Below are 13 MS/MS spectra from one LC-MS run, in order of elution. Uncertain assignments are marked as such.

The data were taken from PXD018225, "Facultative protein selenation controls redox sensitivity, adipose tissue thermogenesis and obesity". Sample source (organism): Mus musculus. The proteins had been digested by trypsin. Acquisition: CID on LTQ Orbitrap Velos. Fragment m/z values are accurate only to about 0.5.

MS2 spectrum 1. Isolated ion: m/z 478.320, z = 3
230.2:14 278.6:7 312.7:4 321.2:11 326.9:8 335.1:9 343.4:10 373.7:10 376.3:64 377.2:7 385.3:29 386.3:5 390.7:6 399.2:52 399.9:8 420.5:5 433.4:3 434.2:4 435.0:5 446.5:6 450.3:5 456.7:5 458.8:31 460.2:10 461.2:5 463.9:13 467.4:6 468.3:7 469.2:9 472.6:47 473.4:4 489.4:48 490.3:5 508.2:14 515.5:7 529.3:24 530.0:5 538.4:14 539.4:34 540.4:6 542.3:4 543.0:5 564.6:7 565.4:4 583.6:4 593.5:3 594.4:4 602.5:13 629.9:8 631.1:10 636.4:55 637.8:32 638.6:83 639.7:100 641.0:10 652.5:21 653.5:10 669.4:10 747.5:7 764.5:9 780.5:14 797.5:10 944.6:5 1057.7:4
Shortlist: {"[TMT6plex]-RVAIQFLK[TMT6plex]": "very strong"}
Chemical formula: C62[13C]8H119N15[15N]2O14
Intensity explained: 42%
Precursor neutral mass: 1431.938 Da
Stretches of unproven order: R1-A3
Matched peaks:
b3^2	278.6
b4^2	335.1
y1	376.3
y1+i	377.2
b5^2	399.2
b6-H2O^2	463.9
b2-H2O	467.4
b2-NH3	468.3
y2	489.4
y2+i	490.3
b7^2	529.3
b3-H2O	538.4
b3-NH3	539.4
b3-NH3+i	540.4
y3	636.4
b4-NH3	652.5
b4-NH3+i	653.5
b4	669.4
y4	764.5
b5	797.5
b6	944.6
b7	1057.7

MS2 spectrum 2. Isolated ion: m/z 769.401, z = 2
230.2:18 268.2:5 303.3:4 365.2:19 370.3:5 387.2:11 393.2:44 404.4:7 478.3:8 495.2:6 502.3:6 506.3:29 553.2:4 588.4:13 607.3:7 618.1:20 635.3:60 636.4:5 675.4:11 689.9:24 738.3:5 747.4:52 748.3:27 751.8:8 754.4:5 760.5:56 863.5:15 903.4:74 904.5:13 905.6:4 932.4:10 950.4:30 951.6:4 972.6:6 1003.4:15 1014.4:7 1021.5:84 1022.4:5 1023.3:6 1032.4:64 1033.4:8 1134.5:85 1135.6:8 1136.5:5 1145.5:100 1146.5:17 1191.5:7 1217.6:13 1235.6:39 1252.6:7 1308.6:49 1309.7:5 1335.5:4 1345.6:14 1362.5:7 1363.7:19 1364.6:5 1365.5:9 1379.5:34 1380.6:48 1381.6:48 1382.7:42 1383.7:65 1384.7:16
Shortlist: {"[TMT6plex]-YLEC[Nethylmaleimide]SALTQR": "very strong"}
Chemical formula: C64[13C]4H109N16[15N]O21S
Intensity explained: 62%
Precursor neutral mass: 1536.787 Da
Stretches of unproven order: none
Matched peaks:
y2	303.3
a1	365.2
y3-NH3	387.2
b1	393.2
y3	404.4
a2	478.3
b2	506.3
y5	588.4
a3	607.3
b3	635.3
b3+i	636.4
y6	675.4
precursor-H2O^2	760.5
b4	863.5
y7	903.4
y7+i	904.5
b5-H2O	932.4
b5	950.4
b5+i	951.6
b6-H2O	1003.4
y8-H2O	1014.4
b6	1021.5
b6+i	1022.4
y8	1032.4
y8+i	1033.4
b7	1134.5
b7+i	1135.6
y9	1145.5
y9+i	1146.5
b8-H2O	1217.6
b8	1235.6
b9-H2O	1345.6
b9	1363.7
b9+i	1364.6

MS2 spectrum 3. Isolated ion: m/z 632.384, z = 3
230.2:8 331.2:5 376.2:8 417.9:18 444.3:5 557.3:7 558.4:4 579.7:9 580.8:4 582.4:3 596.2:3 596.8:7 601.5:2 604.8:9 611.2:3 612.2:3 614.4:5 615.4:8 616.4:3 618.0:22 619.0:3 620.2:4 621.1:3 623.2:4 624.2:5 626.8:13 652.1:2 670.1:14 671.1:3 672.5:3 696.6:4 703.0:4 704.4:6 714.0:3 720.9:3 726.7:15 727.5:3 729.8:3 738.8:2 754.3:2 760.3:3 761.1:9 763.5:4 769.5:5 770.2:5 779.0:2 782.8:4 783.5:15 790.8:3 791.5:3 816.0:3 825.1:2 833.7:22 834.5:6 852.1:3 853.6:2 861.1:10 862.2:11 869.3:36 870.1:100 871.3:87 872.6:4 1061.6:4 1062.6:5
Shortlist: {"[TMT6plex]-TIIFC[Nethylmaleimide]ETK[TMT6plex]K[TMT6plex]": "strong"}
Chemical formula: C79[13C]12H150N15[15N]3O22S
Intensity explained: 14%
Precursor neutral mass: 1894.130 Da
Stretches of unproven order: C5-E6, T7-K8
Matched peaks:
b1	331.2
y1	376.2
y3^2	417.9
b2	444.3
b3	557.3
y6^2	670.1
b4	704.4
y7^2	726.7
b6	1061.6

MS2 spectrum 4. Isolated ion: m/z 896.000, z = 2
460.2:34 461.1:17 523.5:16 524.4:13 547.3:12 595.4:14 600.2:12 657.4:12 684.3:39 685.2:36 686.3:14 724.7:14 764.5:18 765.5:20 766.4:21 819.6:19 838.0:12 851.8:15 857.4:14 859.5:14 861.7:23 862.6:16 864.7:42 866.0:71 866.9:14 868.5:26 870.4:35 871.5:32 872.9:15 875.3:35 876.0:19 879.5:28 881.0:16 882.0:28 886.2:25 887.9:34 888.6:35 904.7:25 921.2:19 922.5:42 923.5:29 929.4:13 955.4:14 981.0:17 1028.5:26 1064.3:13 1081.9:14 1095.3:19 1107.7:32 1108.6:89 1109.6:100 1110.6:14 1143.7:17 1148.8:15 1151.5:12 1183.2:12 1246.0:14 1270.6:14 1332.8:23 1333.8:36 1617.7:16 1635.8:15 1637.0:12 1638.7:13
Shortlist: {"[TMT6plex]-DDSHPFVGLAFK[TMT6plex]": "strong"}
Chemical formula: C78[13C]8H129N17[15N]2O22
Intensity explained: 12%
Precursor neutral mass: 1789.985 Da
Stretches of unproven order: D1-D2, P5-V7, G8-A10, F11-K12
Matched peaks:
b2	460.2
y2	523.5
b3	547.3
b4	684.3
y5	764.5
precursor-NH3^2	887.9
y8	1107.7

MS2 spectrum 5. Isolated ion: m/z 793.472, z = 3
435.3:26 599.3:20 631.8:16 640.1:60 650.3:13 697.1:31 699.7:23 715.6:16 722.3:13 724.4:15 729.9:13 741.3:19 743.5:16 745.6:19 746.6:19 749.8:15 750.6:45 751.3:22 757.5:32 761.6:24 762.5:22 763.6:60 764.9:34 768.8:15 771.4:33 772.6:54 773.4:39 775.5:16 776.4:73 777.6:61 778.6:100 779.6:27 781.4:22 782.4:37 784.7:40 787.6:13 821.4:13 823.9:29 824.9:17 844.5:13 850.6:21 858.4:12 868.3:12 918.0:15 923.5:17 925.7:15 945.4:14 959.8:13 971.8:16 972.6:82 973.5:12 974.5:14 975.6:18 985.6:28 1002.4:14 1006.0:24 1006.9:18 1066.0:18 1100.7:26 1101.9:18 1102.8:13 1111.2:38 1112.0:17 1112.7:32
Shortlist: no reliable match
Precursor neutral mass: 2377.394 Da

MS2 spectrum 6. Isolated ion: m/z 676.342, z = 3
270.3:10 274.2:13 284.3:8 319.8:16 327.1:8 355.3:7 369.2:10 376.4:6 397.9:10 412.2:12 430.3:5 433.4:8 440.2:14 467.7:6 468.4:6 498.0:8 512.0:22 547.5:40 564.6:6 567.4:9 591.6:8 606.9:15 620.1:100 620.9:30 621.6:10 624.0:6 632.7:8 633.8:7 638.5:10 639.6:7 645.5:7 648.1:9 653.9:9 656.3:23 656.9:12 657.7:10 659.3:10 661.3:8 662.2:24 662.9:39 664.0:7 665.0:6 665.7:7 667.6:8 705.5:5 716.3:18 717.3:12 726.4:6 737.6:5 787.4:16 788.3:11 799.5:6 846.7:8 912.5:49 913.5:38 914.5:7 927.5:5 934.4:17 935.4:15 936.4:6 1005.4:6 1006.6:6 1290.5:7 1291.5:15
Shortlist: {"[TMT6plex]-LSHAVGC[Nethylmaleimide]AFAAC[Nethylmaleimide]LER": "very strong"}
Chemical formula: C86[13C]4H140N23[15N]O25S2
Intensity explained: 28%
Precursor neutral mass: 2026.004 Da
Stretches of unproven order: L1-S2, A11-R15
Matched peaks:
b3^2	284.3
b4^2	319.8
b5^2	369.2
b6^2	397.9
b2-H2O	412.2
b2	430.3
y7^2	467.7
b7^2	512.0
b8^2	547.5
b3	567.4
b4	638.5
b10^2	656.3
y5	716.3
b5	737.6
y6	787.4
y13^2	799.5
y7	934.4
y8	1005.4
y10	1290.5

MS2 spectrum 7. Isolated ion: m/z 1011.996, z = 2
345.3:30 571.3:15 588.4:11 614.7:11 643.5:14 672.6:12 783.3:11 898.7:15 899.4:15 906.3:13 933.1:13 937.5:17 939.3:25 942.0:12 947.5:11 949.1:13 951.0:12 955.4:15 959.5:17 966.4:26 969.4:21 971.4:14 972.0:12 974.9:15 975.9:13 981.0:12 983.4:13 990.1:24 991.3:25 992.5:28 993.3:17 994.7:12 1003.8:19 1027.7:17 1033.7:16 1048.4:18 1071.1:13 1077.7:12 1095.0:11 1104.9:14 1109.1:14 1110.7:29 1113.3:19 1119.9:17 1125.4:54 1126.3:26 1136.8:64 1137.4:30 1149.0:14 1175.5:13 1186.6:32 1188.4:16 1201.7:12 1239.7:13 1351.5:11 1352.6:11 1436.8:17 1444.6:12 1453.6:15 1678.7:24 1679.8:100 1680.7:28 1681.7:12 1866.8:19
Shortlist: {"[TMT6plex]-DPETLLGYSMVGC[Nethylmaleimide]QR": "strong"}
Chemical formula: C84[13C]4H140N21[15N]O28S2
Intensity explained: 20%
Precursor neutral mass: 2021.977 Da
Stretches of unproven order: P2-E3, Y8-V11, G12-R15
Matched peaks:
b1	345.3
b3	571.3
y4	588.4
b6	898.7
b7-H2O	937.5
b7	955.4
precursor-NH3^2	1003.8
y9	1125.4
y9+i	1126.3
y11	1351.5
y11+i	1352.6
y14	1678.7

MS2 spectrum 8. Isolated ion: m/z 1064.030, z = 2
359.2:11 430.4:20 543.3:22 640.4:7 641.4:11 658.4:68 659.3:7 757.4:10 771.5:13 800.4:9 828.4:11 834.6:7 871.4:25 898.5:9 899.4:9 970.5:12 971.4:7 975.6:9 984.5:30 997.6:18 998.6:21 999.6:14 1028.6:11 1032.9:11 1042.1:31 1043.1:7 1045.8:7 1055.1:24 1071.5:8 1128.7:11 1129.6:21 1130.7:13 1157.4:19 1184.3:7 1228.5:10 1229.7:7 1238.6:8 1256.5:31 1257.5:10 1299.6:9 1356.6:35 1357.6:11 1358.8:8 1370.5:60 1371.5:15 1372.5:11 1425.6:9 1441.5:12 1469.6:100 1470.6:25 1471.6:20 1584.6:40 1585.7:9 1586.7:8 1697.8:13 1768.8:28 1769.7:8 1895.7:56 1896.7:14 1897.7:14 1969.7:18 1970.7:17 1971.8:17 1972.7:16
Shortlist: {"[TMT6plex]-EALC[Nethylmaleimide]GC[Nethylmaleimide]TVNVPTLDGR": "very strong"}
Chemical formula: C87[13C]4H148N23[15N]O30S2
Intensity explained: 66%
Precursor neutral mass: 2126.045 Da
Stretches of unproven order: P11-D14, G15-R16
Matched peaks:
b1	359.2
b2	430.4
b3	543.3
y6-H2O	640.4
y6-NH3 or y11-H2O^2	641.4
y6	658.4
y6+i	659.3
y7	757.4
b4	771.5
a5	800.4
b5	828.4
y8	871.4
y9	970.5
y9+i	971.4
precursor-H2O^2	1055.1
y10	1071.5
b7	1157.4
a8	1228.5
b8-H2O	1238.6
b8	1256.5
b8+i	1257.5
y11	1299.6
y12	1356.6
y12+i	1357.6
b9	1370.5
b9+i	1371.5
b10	1469.6
b10+i	1470.6
y13	1584.6
y13+i	1585.7
y14	1697.8
y15	1768.8
y15+i	1769.7
b14	1895.7
b14+i	1896.7

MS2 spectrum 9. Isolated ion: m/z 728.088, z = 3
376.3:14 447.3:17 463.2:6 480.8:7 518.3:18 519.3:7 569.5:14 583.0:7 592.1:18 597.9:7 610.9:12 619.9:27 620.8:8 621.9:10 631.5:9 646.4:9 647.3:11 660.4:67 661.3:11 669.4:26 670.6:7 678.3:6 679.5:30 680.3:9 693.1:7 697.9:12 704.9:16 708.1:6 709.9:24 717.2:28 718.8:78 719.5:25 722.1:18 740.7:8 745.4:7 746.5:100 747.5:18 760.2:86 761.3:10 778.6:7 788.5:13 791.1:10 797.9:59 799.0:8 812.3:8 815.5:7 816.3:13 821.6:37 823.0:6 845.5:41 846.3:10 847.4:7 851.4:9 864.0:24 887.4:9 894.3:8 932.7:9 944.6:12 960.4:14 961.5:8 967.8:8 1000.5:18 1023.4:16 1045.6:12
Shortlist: {"[TMT6plex]-DAVWWLHTVVPSVSK[TMT6plex]": "very strong"}
Chemical formula: C98[13C]8H162N22[15N]2O25
Intensity explained: 42%
Precursor neutral mass: 2181.242 Da
Stretches of unproven order: D1-W5, P11-V13
Matched peaks:
y1	376.3
y2	463.2
b7^2	569.5
y9-H2O^2	583.0
y9^2	592.1
b8-H2O^2	610.9
b8^2	619.9
y4-H2O	631.5
b9-H2O^2	660.4
b9^2	669.4
b10^2	718.8
y5	746.5
y5+i	747.5
y6	845.5
y6+i	846.3
b5	887.4
y7	944.6
b6	1000.5
y8	1045.6

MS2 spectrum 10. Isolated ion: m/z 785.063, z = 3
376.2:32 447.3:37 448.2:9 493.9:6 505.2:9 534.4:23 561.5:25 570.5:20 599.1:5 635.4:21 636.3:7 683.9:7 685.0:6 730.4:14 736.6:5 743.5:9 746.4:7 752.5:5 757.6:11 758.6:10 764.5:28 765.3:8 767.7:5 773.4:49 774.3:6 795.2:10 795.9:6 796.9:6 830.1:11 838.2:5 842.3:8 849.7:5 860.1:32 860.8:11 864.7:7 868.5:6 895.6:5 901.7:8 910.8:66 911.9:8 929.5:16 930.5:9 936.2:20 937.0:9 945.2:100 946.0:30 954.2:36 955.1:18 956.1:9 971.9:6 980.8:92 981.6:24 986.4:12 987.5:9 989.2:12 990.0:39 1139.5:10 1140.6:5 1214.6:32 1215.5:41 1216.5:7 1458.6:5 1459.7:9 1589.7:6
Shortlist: {"[TMT6plex]-ALAEEWGC[Nethylmaleimide]PFMETSAK[TMT6plex]": "very strong"}
Chemical formula: C100[13C]8H163N21[15N]2O31S2
Intensity explained: 62%
Precursor neutral mass: 2352.167 Da
Stretches of unproven order: A1-E5, P9-F10
Matched peaks:
y1	376.2
y2	447.3
y2+i	448.2
b7^2	493.9
y3	534.4
y8-H2O^2	561.5
y8^2	570.5
y4	635.4
y4+i	636.3
b5	743.5
y5-H2O	746.4
y5	764.5
b11^2	795.2
y11-H2O^2	796.9
b12^2	860.1
y6	895.6
b13^2	910.8
b6	929.5
b6+i	930.5
b14-H2O^2	945.2
b14^2	954.2
b15-H2O^2	980.8
b7	986.4
b7+i	987.5
b15^2	989.2
y8	1139.5
y8+i	1140.6
b8	1214.6
b10	1458.6
b11	1589.7

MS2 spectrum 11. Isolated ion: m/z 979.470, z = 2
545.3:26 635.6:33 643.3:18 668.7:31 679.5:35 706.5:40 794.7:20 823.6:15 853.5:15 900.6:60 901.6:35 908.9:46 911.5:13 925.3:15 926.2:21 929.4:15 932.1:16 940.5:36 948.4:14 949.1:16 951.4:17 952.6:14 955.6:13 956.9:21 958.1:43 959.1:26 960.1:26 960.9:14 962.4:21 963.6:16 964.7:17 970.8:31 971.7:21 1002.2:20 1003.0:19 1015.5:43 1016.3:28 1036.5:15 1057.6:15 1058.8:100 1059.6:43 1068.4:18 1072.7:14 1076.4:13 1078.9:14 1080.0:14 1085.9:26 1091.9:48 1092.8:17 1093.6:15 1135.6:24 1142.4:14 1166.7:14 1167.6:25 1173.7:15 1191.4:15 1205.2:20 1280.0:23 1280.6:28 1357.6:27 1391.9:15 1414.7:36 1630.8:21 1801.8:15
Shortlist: {"[TMT6plex]-SGSSAAPGPGSGSSPAAC[Nethylmaleimide]R": "weak"}
Precursor neutral mass: 1956.925 Da
Matched peaks:
y4	545.3
precursor-H2O^2	970.8

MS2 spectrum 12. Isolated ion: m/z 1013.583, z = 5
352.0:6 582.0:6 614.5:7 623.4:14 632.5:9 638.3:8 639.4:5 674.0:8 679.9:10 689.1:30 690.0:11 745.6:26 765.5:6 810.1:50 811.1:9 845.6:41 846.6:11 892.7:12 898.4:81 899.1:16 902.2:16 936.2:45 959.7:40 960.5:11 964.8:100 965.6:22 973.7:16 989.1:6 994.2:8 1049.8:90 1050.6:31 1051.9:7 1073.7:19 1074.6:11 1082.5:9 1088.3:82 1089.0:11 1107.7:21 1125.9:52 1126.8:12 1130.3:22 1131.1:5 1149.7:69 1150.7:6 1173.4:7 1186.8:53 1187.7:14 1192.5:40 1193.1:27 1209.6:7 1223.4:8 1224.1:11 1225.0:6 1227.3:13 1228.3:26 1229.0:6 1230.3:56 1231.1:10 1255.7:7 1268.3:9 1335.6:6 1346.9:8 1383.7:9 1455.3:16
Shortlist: {"[TMT6plex]-K[TMT6plex]DGSASGTTLLEALDC[Nethylmaleimide]ILPPTRPTDK[TMT6plex]PLRLPLQDVYK[TMT6plex]": "strong"}
Chemical formula: C216[13C]16H384N52[15N]4O66S
Intensity explained: 68%
Precursor neutral mass: 5062.879 Da
Stretches of unproven order: K1-D2, G3-T8, P19-D25, K26-D34, V35-K37
Matched peaks:
b2^2	352.0
b8^2	582.0
b9^2	632.5
y3	638.3
b10^2	689.1
b11^2	745.6
b12^2	810.1
b13^2	845.6
y19^3	898.4
b14^2	902.2
y20^3	936.2
b15^2	959.7
y12^2	964.8
y21^3	973.7
y22^3	1049.8
b16^2 or y7-H2O	1073.7
y23^3	1088.3
y24^3	1125.9
b17^2	1130.3
y25^3	1149.7
b18^2	1186.8
y26^3	1192.5
y27^3	1230.3
y19^2	1346.9

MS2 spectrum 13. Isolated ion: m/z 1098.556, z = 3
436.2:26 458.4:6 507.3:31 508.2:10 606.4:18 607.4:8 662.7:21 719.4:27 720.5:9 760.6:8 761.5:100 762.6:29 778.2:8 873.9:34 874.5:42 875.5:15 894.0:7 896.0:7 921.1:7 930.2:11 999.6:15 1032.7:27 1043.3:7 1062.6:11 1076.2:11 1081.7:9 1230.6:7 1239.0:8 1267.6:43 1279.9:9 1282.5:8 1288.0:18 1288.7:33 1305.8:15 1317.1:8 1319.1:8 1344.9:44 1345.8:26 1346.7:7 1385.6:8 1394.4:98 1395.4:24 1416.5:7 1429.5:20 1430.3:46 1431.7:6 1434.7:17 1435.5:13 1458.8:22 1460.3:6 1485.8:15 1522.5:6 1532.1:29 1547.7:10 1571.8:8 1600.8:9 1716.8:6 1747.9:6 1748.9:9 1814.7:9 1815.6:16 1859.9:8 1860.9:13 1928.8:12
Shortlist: {"[TMT6plex]-ITAFVPNDGC[Nethylmaleimide]LNFIEENDEVLVAGFGR": "strong"}
Chemical formula: C145[13C]4H226N35[15N]O46S
Intensity explained: 52%
Precursor neutral mass: 3292.646 Da
Stretches of unproven order: I1-F4, P6-L11, N12-F13, E16-N17, D18-E19, G24-F25, G26-R27
Matched peaks:
y4	436.2
y5	507.3
y5+i	508.2
y6	606.4
y6+i	607.4
y7	719.4
y7+i	720.5
b5	761.5
b5+i	762.6
b13^2	873.9
y16-H2O^2	896.0
y10	1062.6
b19^2	1239.0
b20^2	1288.0
y12	1305.8
y23^2	1317.1
b21^2	1344.9
b22^2	1394.4
y13	1434.7
y13+i	1435.5
b11	1485.8
b25^2	1532.1
y14	1547.7
a12	1571.8
b14	1859.9